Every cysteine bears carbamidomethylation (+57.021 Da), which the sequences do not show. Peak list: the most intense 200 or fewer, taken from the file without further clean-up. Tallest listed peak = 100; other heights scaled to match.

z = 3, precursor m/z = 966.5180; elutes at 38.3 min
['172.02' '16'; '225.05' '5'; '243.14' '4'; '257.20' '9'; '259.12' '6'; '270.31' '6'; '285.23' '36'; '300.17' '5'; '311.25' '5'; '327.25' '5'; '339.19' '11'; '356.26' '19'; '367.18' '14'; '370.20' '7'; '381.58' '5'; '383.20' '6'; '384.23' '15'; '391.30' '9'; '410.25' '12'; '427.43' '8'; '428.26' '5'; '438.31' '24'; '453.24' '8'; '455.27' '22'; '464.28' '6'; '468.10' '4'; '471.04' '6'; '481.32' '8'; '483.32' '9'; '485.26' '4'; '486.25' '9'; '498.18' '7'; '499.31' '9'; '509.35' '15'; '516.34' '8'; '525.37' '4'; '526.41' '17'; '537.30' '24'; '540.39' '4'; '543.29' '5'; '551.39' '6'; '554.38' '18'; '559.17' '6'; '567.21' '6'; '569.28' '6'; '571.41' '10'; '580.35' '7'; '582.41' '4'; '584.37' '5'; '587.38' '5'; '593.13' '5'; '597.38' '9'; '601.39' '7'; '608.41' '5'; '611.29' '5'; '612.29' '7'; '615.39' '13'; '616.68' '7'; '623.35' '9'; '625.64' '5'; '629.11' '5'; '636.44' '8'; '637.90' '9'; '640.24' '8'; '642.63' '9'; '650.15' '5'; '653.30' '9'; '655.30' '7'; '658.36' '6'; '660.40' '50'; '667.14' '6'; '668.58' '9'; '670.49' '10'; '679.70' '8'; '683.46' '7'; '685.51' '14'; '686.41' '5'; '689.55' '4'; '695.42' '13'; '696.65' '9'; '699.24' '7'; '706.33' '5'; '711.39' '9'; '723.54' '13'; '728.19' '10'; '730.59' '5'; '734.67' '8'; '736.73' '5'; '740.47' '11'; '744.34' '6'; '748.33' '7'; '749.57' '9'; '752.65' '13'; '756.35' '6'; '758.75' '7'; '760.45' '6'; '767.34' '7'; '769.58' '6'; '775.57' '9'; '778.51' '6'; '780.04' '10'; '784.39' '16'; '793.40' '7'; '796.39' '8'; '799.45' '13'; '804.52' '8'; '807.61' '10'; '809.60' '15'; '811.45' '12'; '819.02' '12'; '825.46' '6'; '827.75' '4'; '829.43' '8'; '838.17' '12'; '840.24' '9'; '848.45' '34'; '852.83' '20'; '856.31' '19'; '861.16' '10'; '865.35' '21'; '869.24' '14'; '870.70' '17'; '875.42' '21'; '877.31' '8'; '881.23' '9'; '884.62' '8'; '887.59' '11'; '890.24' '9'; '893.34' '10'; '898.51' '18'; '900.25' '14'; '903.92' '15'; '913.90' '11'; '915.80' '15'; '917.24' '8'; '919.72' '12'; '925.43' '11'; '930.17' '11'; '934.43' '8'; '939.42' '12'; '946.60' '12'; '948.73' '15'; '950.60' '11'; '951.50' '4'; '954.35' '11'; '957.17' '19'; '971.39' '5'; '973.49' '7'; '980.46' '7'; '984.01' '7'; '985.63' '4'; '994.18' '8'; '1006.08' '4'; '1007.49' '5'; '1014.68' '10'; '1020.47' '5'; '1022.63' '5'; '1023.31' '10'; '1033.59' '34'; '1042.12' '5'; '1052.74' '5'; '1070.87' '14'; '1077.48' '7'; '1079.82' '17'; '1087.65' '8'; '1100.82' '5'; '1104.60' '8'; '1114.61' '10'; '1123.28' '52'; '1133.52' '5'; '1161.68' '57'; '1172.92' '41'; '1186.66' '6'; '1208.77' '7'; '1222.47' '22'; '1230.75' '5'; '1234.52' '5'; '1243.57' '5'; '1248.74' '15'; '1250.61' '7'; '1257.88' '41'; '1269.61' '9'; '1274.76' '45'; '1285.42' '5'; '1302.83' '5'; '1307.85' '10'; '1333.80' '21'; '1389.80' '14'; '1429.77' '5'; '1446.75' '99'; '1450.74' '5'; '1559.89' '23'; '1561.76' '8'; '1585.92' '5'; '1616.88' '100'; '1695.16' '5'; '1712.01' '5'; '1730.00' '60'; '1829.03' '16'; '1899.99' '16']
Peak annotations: 172.02 b2 | 257.20 a3 | 285.23 b3 | 356.26 a4 | 384.23 b4 | 438.31 b5-NH3 or y8 2+ | 455.27 b5 | 464.28 y4 | 526.41 a6 | 554.38 b6 | 636.44 b7-NH3 | 637.90 y13 2+ | 660.40 y6 | 695.42 y14 2+ | 740.47 b8 | 869.24 b19 2+ | 875.42 y8 | 946.60 y9 | 950.60 y20 2+ | 994.18 y21 2+ | 1022.63 y22 2+ | 1033.59 y10 | 1079.82 y23 2+ | 1087.65 y11-NH3 | 1104.60 y11 | 1123.28 y24 2+ | 1161.68 y12 | 1172.92 y25 2+ | 1222.47 y26 2+ | 1257.88 y27 2+ | 1274.76 y13 | 1389.80 y14 | 1429.77 y15-NH3 | 1446.75 y15 | 1559.89 y16 | 1616.88 y17 | 1730.00 y18 | 1829.03 y19 | 1899.99 y20
Candidates:
1) GNLVAVVSNGSAVLGLGDIGASASKPVMEGK [99%]
Share of listed intensity explained: 42%; Bond coverage: 24 of 30; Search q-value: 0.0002; Observed mass: 2896.532 Da

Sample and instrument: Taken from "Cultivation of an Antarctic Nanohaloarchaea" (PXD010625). Sample details: run type: fraction series; organism: Candidatus Nanohaloarchaeum antarcticus with Halorubrum lacusprofundi (enrichment co-culture); material: cells (whole cell protein extract); extract: SDS-PAGE gel slice, in-gel trypsin digest; fraction: gel slice 95-175 kDa. Digestion enzyme: trypsin. The measurements were made on Orbitrap Fusion Lumos. Low-resolution MS/MS; allow 0.5 m/z on fragment masses.